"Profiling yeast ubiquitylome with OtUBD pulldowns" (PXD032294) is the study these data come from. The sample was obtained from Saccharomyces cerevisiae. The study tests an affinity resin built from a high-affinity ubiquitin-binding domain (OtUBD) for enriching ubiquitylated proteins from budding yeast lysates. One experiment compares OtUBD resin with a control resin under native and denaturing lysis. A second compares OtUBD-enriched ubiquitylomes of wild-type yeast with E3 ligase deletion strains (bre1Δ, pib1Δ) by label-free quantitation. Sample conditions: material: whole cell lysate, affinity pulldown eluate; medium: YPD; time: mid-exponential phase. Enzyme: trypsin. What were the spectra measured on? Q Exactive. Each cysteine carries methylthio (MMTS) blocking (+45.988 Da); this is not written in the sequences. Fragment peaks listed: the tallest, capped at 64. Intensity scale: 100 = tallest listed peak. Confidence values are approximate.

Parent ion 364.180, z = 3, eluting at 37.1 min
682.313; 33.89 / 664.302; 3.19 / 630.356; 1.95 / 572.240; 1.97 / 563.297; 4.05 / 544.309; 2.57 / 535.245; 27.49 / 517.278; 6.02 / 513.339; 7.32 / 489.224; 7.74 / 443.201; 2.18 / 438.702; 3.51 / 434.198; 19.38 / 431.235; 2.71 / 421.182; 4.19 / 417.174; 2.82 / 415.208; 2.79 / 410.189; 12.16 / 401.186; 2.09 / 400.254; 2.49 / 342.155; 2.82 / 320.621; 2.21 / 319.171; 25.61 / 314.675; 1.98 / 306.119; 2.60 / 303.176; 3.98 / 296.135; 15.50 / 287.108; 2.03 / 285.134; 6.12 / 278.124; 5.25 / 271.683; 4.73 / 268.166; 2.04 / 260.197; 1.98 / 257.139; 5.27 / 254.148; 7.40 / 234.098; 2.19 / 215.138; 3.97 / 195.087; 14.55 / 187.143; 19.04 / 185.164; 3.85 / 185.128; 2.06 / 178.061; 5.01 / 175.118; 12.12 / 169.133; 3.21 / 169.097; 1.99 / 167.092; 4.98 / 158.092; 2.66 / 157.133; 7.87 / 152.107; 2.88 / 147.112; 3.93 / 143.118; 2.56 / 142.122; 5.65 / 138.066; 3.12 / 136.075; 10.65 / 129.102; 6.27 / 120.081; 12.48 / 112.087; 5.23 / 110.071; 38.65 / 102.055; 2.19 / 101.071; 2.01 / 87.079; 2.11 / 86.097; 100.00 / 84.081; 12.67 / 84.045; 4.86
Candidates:
1) LTGHFTN[+0.9840]GSR 99%
Modified residues: deamidation on N7 | Elemental formula: C46H71N15O16 | Share of listed intensity explained: 74% | Bond coverage: 8 of 9 | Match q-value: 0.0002 | Taxon: Saccharomyces cerevisiae | Observed mass: 1089.518 Da
Peak labels:
175.118: y1
319.171: y3
434.198: y4
535.245: y5
682.313: y6
410.189: y7++
438.702: y8++
489.224: y9++
215.138: b2
158.092: y1-NH3
417.174: y4-NH3
664.302: y6-H2O
401.186: y7-H2O++
254.148: b3-H2O
187.143: a2
167.092: int GH-CO
195.087: int GH
257.139: int HF-CO
278.124: int TGH-H2O
285.134: int HF
296.135: int TGH
342.155: int GHF
443.201: int TGHF
86.097: L/I immonium
110.071: H immonium
112.087: R-NH3 immonium
120.081: F immonium